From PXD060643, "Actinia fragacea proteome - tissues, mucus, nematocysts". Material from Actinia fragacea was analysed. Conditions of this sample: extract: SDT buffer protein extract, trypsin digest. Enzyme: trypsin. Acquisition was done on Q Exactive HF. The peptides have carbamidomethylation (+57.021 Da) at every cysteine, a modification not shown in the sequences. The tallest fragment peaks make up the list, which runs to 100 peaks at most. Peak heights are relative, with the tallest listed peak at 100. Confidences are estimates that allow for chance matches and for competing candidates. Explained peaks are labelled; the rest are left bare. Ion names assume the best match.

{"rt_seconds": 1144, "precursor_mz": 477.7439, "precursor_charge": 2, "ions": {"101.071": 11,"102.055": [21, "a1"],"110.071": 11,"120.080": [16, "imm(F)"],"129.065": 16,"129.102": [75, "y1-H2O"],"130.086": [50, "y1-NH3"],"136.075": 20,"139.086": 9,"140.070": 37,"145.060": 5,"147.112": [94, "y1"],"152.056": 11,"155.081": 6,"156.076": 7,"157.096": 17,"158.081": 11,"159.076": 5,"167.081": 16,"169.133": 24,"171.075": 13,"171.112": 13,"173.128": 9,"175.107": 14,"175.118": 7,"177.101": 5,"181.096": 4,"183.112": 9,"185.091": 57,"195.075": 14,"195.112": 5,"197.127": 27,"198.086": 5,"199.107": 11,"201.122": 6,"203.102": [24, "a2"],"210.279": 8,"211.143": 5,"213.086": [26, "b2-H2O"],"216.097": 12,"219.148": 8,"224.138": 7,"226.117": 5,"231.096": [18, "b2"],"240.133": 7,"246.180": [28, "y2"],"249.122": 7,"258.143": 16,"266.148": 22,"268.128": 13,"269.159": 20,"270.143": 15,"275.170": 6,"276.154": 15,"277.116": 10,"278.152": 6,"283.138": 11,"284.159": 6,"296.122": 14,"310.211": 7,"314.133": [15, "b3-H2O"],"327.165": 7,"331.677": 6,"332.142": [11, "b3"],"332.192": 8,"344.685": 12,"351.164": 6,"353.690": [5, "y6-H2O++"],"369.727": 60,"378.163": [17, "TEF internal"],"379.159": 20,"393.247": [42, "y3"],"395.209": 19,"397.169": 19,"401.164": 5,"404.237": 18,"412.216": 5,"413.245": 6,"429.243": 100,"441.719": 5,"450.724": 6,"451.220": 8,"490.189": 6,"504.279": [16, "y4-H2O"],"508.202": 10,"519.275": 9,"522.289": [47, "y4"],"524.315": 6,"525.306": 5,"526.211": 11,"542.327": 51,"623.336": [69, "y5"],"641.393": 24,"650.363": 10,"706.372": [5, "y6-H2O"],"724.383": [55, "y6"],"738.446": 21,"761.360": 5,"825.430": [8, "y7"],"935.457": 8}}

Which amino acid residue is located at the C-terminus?
Lysine, written K.

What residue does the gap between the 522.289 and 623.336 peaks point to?
Gap of 101.047 observed, consistent with residue mass 101.048 for threonine (T).

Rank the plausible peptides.
ETTTEFVK - very strong

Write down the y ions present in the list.
y1, y2, y3, y4, y5, y6 and y7.

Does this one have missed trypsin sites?
There are none.

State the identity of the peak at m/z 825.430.
The m/z 825.430 peak is y7, meaning the last 7 residues (TTTEFVK), charge 1+.

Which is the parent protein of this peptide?
Translocon-associated protein subunit alpha (LOC116305411, A0A6P8IVP0, Actinia tenebrosa), residues 282 to 289.